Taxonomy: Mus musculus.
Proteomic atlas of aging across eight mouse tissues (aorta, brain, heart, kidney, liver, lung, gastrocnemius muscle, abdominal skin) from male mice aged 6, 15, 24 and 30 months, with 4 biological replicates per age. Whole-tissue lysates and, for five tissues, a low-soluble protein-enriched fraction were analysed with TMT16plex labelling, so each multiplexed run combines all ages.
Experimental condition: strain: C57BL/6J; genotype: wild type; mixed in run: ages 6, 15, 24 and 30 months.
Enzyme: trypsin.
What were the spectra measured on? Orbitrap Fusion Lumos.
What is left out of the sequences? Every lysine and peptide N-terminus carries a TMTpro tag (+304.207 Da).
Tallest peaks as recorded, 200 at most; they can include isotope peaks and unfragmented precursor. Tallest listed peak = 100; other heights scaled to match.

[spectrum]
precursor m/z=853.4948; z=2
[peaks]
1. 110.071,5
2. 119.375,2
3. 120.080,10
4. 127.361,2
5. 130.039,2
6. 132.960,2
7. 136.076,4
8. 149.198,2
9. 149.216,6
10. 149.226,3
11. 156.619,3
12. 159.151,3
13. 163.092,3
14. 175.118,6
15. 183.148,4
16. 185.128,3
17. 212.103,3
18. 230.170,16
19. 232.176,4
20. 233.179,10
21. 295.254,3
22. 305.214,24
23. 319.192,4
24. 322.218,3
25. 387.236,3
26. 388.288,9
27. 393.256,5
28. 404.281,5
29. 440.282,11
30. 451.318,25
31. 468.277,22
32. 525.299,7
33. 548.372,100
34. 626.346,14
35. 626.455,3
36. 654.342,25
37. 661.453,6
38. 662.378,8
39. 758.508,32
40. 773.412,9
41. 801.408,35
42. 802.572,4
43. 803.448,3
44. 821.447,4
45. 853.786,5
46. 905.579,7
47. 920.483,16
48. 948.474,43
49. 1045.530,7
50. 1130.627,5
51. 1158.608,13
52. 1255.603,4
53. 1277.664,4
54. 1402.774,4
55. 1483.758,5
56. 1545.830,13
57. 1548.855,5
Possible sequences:
1. YGEFFPLPK | 0.99
Modifications: only the fixed ones
Formula: C72[13C]14H126N12[15N]4O19
Monoisotopic mass: 1704.9736 Da
Mass error: +0.8 ppm
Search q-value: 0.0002
Order not fixed by the main ion series: none
Peak annotations: 120.080 -> F immonium, 136.076 -> Y immonium, 305.214 -> intact tag, 440.282 -> a1, 451.318 -> y1, 468.277 -> b1, 525.299 -> b2, 548.372 -> y2, 626.346 -> a3, 654.342 -> b3, 661.453 -> y3, 758.508 -> y4, 773.412 -> a4, 801.408 -> b4, 905.579 -> y5, 920.483 -> a5, 948.474 -> b5, 1045.530 -> b6, 1158.608 -> b7